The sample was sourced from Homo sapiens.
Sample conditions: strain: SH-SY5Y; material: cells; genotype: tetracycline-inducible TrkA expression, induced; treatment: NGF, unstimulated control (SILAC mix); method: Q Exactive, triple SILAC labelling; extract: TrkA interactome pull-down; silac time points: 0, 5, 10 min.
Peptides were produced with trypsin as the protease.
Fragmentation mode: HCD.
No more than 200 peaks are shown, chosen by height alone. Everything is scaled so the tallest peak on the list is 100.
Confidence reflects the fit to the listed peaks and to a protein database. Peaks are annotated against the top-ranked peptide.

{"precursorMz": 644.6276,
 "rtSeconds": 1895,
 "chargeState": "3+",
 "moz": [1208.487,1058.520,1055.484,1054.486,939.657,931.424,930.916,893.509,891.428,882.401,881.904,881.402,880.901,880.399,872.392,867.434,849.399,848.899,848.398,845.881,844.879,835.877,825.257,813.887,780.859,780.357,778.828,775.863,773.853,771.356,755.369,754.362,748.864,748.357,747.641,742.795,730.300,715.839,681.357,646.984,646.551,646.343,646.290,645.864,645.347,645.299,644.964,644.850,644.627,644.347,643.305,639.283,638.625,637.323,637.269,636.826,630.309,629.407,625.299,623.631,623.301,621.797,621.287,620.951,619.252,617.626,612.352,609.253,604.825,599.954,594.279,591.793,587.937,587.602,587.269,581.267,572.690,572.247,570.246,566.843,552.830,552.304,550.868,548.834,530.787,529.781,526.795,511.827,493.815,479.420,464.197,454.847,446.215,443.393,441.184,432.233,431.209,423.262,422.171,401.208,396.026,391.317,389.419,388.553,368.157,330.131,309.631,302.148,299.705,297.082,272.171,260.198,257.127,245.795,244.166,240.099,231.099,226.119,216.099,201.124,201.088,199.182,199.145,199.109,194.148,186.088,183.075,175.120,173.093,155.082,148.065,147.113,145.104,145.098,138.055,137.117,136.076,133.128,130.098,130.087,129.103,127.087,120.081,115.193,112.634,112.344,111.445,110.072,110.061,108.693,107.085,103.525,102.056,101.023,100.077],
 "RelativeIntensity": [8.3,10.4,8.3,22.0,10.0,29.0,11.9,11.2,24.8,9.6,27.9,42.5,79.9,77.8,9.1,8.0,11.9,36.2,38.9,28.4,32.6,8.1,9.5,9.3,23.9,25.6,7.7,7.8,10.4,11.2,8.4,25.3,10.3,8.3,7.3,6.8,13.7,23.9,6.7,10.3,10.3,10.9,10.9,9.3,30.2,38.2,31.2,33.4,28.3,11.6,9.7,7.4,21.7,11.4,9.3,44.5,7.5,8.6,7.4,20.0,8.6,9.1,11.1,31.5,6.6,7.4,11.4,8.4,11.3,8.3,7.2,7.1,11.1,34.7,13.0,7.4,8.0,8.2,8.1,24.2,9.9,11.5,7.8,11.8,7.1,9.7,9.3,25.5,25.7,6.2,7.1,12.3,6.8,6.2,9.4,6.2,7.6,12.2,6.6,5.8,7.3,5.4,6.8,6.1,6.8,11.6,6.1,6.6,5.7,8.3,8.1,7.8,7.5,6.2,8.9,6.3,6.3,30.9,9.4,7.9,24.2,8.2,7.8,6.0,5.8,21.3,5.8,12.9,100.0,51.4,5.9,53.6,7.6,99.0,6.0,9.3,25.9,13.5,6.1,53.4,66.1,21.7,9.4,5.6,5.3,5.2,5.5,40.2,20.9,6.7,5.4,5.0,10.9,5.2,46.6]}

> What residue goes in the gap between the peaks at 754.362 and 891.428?
The residue matching the gap of 137.066 is histidine (H), residue mass 137.059.

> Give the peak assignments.
* 102.056 = imm. E
* 110.072 = imm. H
* 129.103 = y1-H2O
* 130.087 = y1-NH3
* 136.076 = imm. Y
* 145.098 = a2
* 147.113 = y1
* 155.082 = b2-H2O
* 173.093 = b2
* 183.075 = int. AE-H2O
* 201.088 = int. AE
* 226.119 = b3-H2O
* 260.198 = y2
* 330.131 = int. AEE
* 423.262 = y3
* 446.215 = y7^2
* 552.304 = y4
* 587.269 = y14^3
* 591.793 = y9^2
* 620.951 = y15^3
* 621.287 = y15^3 M+1
* 623.301 = parent-CH4SO^3
* 638.625 = parent-H2O^3
* 644.627 = parent^3
* 644.964 = parent^3 M+1
* 645.299 = parent^3 M+2
* 715.839 = y11^2
* 748.357 = y12-CH4SO^2
* 748.864 = y12-CH4SO^2 M+1
* 754.362 = y6
* 755.369 = y6 M+1
* 771.356 = y12-H2O^2
* 780.357 = y12^2
* 780.859 = y12^2 M+1
* 835.877 = y13-H2O^2
* 844.879 = y13^2
* 848.398 = y14-CH4SO^2
* 848.899 = y14-CH4SO^2 M+1
* 849.399 = y14-CH4SO^2 M+2
* 880.399 = y14^2
* 880.901 = y14^2 M+1
* 881.402 = y14^2 M+2
* 881.904 = y14^2 M+3
* 891.428 = y7
* 930.916 = y15^2
* 1054.486 = y8
* 1055.484 = y8 M+1

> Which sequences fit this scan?
ATAEEM(+15.99)TKYHSDEYIK [90%]